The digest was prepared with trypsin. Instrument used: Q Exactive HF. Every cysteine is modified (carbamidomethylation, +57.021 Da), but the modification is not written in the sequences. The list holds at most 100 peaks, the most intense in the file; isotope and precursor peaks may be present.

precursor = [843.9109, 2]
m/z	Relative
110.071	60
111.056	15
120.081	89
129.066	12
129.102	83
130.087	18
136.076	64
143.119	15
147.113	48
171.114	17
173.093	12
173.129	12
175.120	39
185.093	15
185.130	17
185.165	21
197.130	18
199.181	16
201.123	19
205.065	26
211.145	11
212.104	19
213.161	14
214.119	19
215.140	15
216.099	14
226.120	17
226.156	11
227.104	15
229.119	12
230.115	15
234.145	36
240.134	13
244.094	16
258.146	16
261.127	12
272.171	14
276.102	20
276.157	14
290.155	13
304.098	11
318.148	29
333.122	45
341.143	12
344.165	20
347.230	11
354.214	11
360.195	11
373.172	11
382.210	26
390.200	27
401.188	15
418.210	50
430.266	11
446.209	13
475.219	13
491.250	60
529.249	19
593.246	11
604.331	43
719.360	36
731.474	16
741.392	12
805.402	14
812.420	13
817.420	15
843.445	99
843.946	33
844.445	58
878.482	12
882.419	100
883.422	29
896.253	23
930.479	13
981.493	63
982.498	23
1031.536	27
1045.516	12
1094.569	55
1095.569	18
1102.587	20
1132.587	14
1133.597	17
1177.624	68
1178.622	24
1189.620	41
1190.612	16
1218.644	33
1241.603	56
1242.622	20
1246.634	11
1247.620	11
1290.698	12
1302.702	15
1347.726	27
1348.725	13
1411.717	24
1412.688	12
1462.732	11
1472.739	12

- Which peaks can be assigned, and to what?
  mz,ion
147.113,y1 +K
276.157,y2 +E
390.200,y3 +N
491.250,y4 +T
604.331,y5 +I
719.360,y6 +D
882.419,y7 +Y
981.493,y8 +V
1094.569,y9 +L
1241.603,y10 +M(+15.99)
1411.717,y12 +GI
129.066,b2 +GA
276.102,b3 +M(+15.99)
333.122,b4 +G
446.209,b5 +I
593.246,b6 +M(+15.99)
805.402,b8 +LV
129.102,y1-H2O
130.087,y1-NH3
258.146,y2-H2O
373.172,y3-NH3
1290.698,y11-CH4SO
1347.726,y12-CH4SO
111.056,b2-H2O
212.104,b3-CH4SO
382.210,b5-CH4SO
529.249,b6-CH4SO
418.210,a5
318.148,int(M(+15.99)GI)
360.195,int(M(+15.99)LV)
136.076,imm. Y
883.422,y7 iso1
982.498,y8 iso1
1095.569,y9 iso1
1348.725,y12-CH4SO iso1

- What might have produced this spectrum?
  GAM(+15.99)GIM(+15.99)LVYDITNEK 0.99

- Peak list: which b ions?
  b2, b3, b4, b5, b6 and b8.

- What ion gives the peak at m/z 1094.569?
  m/z 1094.569 is identified as y9, representing the last 9 residues (LVYDITNEK), charge 1+.

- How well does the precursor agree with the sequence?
  A theoretical m/z of 843.9075 puts the error at +4.0 ppm.